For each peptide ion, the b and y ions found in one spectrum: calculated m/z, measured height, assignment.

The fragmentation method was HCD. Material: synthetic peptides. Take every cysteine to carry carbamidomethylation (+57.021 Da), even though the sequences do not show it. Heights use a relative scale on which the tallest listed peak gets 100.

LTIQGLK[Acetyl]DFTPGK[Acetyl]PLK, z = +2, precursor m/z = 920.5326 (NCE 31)
147.113 12 y1
215.139 24 b2
260.197 3 y2
357.250 63 y3
513.303 7 b5
527.355 4 y4
681.429 100 y6
782.477 23 y7
911.520 4 b8
929.545 27 y8
1044.572 43 y9
1214.678 45 y10
1327.762 10 y11
1384.783 59 y12
1512.842 3 y13

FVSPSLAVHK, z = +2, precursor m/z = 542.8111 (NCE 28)
147.113 13 y1
247.144 43 b2
284.172 10 y2
327.700 1 y6²⁺
334.176 15 b3
376.227 22 y7²⁺
383.240 3 y3
419.743 53 y8²⁺
454.277 5 y4
469.277 3 y9²⁺
567.361 4 y5
654.393 12 y6
751.446 49 y7
838.478 100 y8
937.547 7 y9

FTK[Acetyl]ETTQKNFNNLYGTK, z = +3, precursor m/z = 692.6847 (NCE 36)
147.113 47 y1
248.160 36 y2
249.123 25 b2
305.182 93 y3
419.229 19 b3
468.245 100 y4
548.271 6 b4
581.329 30 y5
599.814 13 y10²⁺
695.372 27 y6
714.367 17 y12²⁺
764.891 8 y13²⁺
809.415 45 y7
829.413 16 y14²⁺
914.465 17 y15²⁺
956.484 75 y8
964.989 6 y16²⁺
965.471 13 b16²⁺
1070.526 70 y9
1198.621 32 y10
1326.680 6 y11